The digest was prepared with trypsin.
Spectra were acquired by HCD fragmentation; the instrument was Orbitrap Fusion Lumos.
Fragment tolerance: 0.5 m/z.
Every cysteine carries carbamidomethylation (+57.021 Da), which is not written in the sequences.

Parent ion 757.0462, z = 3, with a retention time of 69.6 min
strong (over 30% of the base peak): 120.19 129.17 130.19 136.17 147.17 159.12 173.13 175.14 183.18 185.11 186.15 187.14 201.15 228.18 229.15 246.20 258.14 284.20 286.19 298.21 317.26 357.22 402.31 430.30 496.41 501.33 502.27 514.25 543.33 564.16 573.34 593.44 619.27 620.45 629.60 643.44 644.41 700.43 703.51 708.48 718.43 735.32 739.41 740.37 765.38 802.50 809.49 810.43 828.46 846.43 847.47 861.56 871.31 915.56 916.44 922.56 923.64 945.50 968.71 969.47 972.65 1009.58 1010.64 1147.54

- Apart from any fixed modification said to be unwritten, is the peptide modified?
  Negative.

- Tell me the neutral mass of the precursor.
  2268.117 Da, calculated as (m/z − 1.00728) × 3.

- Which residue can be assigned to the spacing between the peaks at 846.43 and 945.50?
  The difference is 99.07, which corresponds to valine (V), residue mass 99.07.

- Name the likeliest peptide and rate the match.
  WSTEDVQVSDISLTDYIAVK (99%)

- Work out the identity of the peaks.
  y1 147.17; y3 317.26; y4 430.30; y5 593.44; y6 708.48; y7 809.49; y8 922.56; y9 1009.58; b5 619.27; b6 718.43; b7 846.43; b8 945.50; b10 1147.54; y1-H2O 129.17; y2-H2O 228.18; y2 or a2 246.20; immonium Y 136.17; immonium W 159.12; y7 isotope 810.43; b7 isotope 847.47; y8 isotope 923.64; y9 isotope 1010.64

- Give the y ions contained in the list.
  y1, y3, y4, y5, y6, y7, y8 and y9.